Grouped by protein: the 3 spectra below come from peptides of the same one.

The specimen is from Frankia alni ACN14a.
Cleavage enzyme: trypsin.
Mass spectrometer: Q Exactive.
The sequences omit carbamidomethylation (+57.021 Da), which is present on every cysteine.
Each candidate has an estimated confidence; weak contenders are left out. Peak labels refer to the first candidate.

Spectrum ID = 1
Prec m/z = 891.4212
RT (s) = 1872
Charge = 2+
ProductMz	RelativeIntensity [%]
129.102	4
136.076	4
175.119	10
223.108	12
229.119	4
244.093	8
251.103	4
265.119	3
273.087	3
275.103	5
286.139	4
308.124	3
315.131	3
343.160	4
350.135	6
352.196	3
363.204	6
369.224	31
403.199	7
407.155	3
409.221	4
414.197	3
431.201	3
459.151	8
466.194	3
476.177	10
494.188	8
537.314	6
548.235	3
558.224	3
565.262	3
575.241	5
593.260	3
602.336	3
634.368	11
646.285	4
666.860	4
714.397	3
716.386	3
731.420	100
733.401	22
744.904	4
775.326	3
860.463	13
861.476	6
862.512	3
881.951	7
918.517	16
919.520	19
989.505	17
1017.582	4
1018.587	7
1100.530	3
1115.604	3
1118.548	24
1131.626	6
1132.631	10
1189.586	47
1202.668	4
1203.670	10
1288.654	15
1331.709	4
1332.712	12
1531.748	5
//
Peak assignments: imm Y 136.08; y1 175.12; a2 223.11; internal EV 229.12; internal GGE 244.09; b2 251.10; internal GEV 286.14; b3 308.12; internal GGEV 343.16; y3-NH3 352.20; internal PPPA 363.20; y3 369.22; internal YGGE 407.16; a5 466.19; b5-H2O 476.18; b5 494.19; y5 537.31; a6 565.26; b6-H2O 575.24; b6 593.26; y6 634.37; b7-H2O 646.29; y7-NH3 714.40; y7 731.42; b8-H2O 775.33; y8 860.46; y9 989.51; y10-H2O 1100.53; y10 1118.55; y11 1189.59; y12 1288.65; y15 1531.75
Peptide: SYGGEVAEEEPPPAPPR (firm, 99%)

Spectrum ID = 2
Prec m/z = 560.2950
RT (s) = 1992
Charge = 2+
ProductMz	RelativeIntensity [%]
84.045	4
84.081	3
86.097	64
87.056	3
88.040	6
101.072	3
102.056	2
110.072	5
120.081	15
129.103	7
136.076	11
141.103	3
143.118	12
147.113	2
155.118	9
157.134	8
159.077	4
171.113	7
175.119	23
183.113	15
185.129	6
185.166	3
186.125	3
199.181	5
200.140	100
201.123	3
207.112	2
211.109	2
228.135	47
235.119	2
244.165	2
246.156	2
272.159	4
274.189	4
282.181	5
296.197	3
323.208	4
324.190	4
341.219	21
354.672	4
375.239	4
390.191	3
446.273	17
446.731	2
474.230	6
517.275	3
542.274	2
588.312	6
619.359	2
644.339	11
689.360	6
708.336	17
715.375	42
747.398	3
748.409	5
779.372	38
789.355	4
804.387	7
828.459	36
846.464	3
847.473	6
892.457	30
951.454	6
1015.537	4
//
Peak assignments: imm L/I 86.10; a1 87.06; imm D 88.04; internal LA-CO 157.13; y1 175.12; internal TV-H2O 183.11; internal LA 185.13; a2 200.14; internal TV 201.12; b2-NH3 211.11; b2 228.14; internal ATV 272.16; y2 274.19; b3-H2O 323.21; b3-NH3 324.19; b3 341.22; y6^2 354.67; y3 375.24; y7^2 390.19; y4 446.27; y8^2 446.73; y6-CH4SO 644.34; y6 708.34; y7-CH4SO 715.38; y7 779.37; y8-CH4SO 828.46; y8 892.46
Peptide: NLLAM[+15.9949]DATVR (firm, 99%)
Looks chimeric with: AVFDTAGVADR [z=2] - b2 171.11; y5 517.28; y6 588.31; y7 689.36; y8 804.39; y9 951.45

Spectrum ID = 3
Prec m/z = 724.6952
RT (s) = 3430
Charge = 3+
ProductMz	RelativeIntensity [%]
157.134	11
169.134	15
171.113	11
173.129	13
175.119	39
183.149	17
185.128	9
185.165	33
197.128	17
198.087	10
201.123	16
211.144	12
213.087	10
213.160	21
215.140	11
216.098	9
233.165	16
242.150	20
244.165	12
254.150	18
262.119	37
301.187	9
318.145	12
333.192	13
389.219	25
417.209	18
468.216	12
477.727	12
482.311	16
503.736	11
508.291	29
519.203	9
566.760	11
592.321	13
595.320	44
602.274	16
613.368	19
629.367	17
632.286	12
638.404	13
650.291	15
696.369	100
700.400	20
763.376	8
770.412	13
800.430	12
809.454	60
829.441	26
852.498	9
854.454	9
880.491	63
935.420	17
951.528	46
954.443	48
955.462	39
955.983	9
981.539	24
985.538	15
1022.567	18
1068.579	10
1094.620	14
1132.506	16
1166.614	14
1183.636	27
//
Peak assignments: a2 173.13; y1 175.12; internal AGS-H2O 198.09; b2 201.12; internal AGS 216.10; y4 508.29; y5 595.32; b6-H2O 632.29; b6 650.29; y6 696.37; b7 763.38; y7 809.45; y8 880.49; b9 935.42; y9 951.53; y10 1022.57; b12-H2O 1132.51; y12 1166.61
Peptide: LSFCAALDGAGSAAAITSGYLR (firm, 99%)

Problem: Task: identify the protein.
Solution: Tellurium resistance protein (FRAAL4477, Q0RHB2).

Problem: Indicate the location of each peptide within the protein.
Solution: LSFCAALDGAGSAAAITSGYLR (93-114), SYGGEVAEEEPPPAPPR (168-184), NLLAMDATVR (354-363).

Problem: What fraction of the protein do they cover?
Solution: Out of 463 residues, 49; that is 11%.